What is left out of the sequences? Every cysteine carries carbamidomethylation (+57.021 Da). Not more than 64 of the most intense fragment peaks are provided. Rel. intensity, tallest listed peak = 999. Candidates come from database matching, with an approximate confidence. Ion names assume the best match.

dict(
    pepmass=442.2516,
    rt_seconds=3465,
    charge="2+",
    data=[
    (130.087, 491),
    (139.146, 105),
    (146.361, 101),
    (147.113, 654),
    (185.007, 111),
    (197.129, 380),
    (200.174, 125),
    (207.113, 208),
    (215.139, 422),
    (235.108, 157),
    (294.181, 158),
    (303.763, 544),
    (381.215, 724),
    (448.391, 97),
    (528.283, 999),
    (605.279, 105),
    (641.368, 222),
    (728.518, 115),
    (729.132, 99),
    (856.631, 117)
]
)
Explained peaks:
y1 +K: 147.113
y2 +F: 294.181
y3 +S: 381.215
y4 +F: 528.283
y5 +I: 641.368
y1-NH3: 130.087
a2: 215.139
int. FS-CO: 207.113
int. FS: 235.108
Putative IDs:
- ELIFSFK, probability 0.99
Modified residues: none
Monoisotopic mass: 882.4851 Da
Mass error: +4.0 ppm
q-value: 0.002
Measured neutral mass: 882.489 Da
Order taken from the database: E1-L2

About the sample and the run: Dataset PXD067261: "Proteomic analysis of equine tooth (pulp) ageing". In terms of species, the sample is from Equus caballus. The proteins underwent trypsin digestion. Data were collected on Q Exactive HF.